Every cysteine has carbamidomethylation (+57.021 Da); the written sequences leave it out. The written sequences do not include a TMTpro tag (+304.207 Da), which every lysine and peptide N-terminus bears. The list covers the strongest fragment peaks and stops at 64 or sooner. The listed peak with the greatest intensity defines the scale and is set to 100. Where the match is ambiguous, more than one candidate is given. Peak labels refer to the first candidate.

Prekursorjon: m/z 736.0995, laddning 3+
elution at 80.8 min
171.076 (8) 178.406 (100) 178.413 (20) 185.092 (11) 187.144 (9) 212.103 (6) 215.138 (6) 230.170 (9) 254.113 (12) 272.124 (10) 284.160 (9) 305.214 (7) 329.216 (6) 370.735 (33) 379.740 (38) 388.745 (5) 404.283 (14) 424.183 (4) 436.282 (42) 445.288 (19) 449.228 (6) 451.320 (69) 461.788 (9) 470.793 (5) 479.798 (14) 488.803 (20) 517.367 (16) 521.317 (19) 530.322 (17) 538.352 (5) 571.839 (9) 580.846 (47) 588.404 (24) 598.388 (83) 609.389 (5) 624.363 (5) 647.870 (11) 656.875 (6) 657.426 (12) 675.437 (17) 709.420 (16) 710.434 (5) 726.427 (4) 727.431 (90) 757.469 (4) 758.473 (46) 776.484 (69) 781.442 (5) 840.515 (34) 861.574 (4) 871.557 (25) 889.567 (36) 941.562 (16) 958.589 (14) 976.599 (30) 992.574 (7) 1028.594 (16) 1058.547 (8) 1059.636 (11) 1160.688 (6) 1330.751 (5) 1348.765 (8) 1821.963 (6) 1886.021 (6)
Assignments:
y1: 451.320
y2: 598.388
y3: 727.431
y4: 840.515
y5: 941.562
y6: 1028.594
b1: 404.283
b2: 517.367
b3: 588.404
b4: 675.437
b5: 776.484
b6: 889.567
b7: 976.599
y3-H2O: 709.420
b4-H2O: 657.426
b5-H2O: 758.473
b6-H2O: 871.557
b7-H2O: 958.589
b8-H2O: 1059.636
b9-H2O: 1160.688
b11-H2O: 1348.765
a6: 861.574
int(TI-CO): 187.144
int(TI): 215.138
tag ion: 305.214
Potential peptides: {"VLASTISTTSTIEFK": 0.99}
Elemental formula: C87[13C]14H170N18[15N]4O31
Error: +0.6 ppm
Bond coverage: 13 of 14
Protein: Regulation of nuclear pre-mRNA domain-containing protein 2 (RPRD2, Q5VT52)
Neutral mass: 2205.277 Da
Stretches of unproven order: none

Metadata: The sample was obtained from Homo sapiens. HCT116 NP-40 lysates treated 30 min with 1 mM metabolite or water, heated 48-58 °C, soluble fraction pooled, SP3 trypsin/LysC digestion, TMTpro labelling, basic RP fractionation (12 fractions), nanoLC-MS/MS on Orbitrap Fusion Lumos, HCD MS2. Conditions of this sample: strain: HCT116; material: cell lysate; extract: soluble fraction after 48-58 °C heat gradient; multiplexed treatments: water control, O-acetyl-ADP-ribose, ADP-ribose, nicotinamide, NAD, AMP (1 mM each). The digestion used trypsin. These are HCD spectra acquired on Orbitrap Fusion Lumos.